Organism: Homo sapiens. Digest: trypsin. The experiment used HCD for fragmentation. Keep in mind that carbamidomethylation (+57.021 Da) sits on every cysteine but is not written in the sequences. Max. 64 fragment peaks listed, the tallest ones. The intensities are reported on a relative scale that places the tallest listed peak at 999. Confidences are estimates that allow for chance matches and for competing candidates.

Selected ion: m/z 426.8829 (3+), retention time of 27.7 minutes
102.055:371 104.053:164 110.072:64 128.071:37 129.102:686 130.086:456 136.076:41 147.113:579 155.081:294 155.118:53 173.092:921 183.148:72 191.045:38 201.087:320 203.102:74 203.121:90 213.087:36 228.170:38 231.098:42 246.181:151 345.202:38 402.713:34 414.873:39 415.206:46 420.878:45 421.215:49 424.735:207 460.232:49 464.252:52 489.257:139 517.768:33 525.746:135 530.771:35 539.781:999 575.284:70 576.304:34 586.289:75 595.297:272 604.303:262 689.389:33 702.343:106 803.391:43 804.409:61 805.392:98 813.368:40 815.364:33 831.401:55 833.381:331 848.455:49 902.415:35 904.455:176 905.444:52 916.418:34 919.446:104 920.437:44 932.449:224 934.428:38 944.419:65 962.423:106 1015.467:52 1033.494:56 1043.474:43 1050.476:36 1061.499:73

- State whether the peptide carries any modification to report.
  No, there is none to report.

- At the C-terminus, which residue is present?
  Lysine (K)

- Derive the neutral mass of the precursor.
  The value is 1277.627 Da, the product of (m/z − 1.00728) and 3.

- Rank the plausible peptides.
  AETEERVSMVK
Estimated confidence: secure, 99%

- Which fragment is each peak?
  * 147.11 = y1
* 246.18 = y2
* 464.25 = y4
* 424.74 = y7++
* 489.26 = y8++
* 539.78 = y9++
* 604.30 = y10++
* 201.09 = b2
* 902.42 = b8
* 129.10 = y1-H2O
* 130.09 = y1-NH3
* 228.17 = y2-H2O
* 530.77 = y9-H2O++
* 595.30 = y10-H2O++
* 173.09 = a2
* 420.88 = precursor-H2O+++
* 203.10 = int. ET-CO
* 213.09 = int. ET-H2O
* 231.10 = int. ET
* 102.06 = immonium E
* 104.05 = immonium M
* 421.22 = precursor-H2O+++ iso1